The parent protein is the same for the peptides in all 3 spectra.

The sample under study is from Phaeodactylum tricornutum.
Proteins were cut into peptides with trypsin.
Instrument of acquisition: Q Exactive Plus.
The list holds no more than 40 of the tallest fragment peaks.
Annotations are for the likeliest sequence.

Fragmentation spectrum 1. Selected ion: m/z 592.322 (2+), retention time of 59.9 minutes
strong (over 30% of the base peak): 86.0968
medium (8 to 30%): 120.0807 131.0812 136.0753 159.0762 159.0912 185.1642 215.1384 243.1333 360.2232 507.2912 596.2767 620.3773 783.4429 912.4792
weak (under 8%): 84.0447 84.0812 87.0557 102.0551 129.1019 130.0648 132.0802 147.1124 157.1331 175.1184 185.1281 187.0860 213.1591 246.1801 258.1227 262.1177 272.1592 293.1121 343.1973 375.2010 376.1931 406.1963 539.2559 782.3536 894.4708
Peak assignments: 147.11 (y1) | 246.18 (y2) | 360.22 (y3) | 507.29 (y4) | 620.38 (y5) | 783.44 (y6) | 912.48 (y7) | 159.08 (b2) | 272.16 (b3) | 129.10 (y1-H2O) | 343.20 (y3-NH3) | 894.47 (y7-H2O) | 131.08 (a2) | 157.13 (internal-AI-CO) | 185.13 (internal-AI) | 215.14 (internal-IE-CO) | 243.13 (internal-IE) | 262.12 (internal-FN) | 293.11 (internal-EY) | 375.20 (internal-LFN) | 406.20 (internal-IEY) | 84.04 (immonium E-H2O) | 84.08 (immonium K-NH3) | 86.10 (immonium L/I) | 87.06 (immonium N) | 102.06 (immonium E) | 120.08 (immonium F) | 136.08 (immonium Y)
Peptide: SAIEYLFNVK
Assignment confidence: near certain
Likely interfering peptide: VIAWYDNEWGYSNR [z=3] - 175.12 (y1) | 213.16 (b2) | 376.19 (y3) | 539.26 (y4) | 596.28 (y5) | 782.35 (y6)

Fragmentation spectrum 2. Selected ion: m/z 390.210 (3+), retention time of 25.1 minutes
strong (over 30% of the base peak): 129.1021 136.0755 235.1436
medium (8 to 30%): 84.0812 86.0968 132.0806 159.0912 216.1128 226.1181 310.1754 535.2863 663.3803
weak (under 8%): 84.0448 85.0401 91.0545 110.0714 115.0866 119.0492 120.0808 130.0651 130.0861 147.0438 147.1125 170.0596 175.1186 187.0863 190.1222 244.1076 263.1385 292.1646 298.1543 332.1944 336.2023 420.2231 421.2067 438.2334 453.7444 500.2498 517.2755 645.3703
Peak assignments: 147.11 (y1) | 310.18 (y2) | 438.23 (y3) | 535.29 (y4) | 663.38 (y5) | 332.19 (y5++) | 453.74 (y7++) | 263.14 (b2) | 129.10 (y1-H2O) | 130.09 (y1-NH3) | 420.22 (y3-H2O) | 421.21 (y3-NH3) | 517.28 (y4-H2O) | 235.14 (a2) | 292.16 (a3) | 216.11 (internal-GW-CO) | 226.12 (internal-PQ) | 244.11 (internal-GW) | 84.04 (immonium Q-NH3) | 84.08 (immonium K-NH3) | 136.08 (immonium Y) | 159.09 (immonium W)
Peptide: YVGWKPQYK
Assignment confidence: near certain

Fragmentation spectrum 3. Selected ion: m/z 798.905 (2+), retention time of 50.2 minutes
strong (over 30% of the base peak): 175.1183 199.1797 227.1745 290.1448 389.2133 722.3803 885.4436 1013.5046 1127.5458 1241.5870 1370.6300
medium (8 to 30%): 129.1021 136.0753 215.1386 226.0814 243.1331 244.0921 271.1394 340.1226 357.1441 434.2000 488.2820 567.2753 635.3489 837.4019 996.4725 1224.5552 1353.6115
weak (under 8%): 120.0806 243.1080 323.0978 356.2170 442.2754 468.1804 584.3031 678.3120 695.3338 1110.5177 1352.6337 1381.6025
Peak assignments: 175.12 (y1) | 290.14 (y2) | 389.21 (y3) | 488.28 (y4) | 635.35 (y5) | 722.38 (y6) | 885.44 (y7) | 1013.50 (y8) | 1127.55 (y9) | 1241.59 (y10) | 1370.63 (y11) | 227.17 (b2) | 356.22 (b3) | 584.30 (b5) | 996.47 (y8-NH3) | 1110.52 (y9-NH3) | 1224.56 (y10-NH3) | 1353.61 (y11-NH3) | 567.28 (b5-NH3) | 695.33 (b6-NH3) | 199.18 (a2) | 215.14 (internal-LE-CO) | 226.08 (internal-EN-H2O) | 243.11 (internal-NQ) | 243.13 (internal-LE) | 244.09 (internal-EN) | 120.08 (immonium F) | 136.08 (immonium Y)
Peptide: LLENNQYSFVVDR
Assignment confidence: near certain

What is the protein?
Large ribosomal subunit protein uL23c (rpl23, A0T0I0).

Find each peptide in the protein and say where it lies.
LLENNQYSFVVDR (27-39), SAIEYLFNVK (48-57), YVGWKPQYK (76-84).

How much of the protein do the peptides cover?
32 of 102 amino acid residues (31%).